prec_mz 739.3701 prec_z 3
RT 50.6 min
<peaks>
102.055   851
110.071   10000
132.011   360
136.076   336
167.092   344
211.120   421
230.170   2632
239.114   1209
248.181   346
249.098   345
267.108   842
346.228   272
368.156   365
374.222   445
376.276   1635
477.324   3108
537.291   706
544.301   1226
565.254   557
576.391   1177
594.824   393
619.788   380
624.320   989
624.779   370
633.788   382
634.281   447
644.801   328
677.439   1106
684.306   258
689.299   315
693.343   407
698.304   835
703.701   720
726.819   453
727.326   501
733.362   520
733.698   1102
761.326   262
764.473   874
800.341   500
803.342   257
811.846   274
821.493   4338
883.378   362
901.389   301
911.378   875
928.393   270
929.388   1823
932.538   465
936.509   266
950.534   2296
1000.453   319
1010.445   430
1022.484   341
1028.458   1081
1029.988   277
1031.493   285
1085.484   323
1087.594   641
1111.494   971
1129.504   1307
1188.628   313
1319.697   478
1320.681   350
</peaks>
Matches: no reliable match

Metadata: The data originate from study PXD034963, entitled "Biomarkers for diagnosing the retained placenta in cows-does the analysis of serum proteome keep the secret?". Organism(s): Bos taurus. Experimental condition: material: serum; time: 12-24 h after calving; mixed groups: retained placenta and physiologic puerperium samples plus pooled internal standard. The digesting enzyme was trypsin. Run on Q Exactive.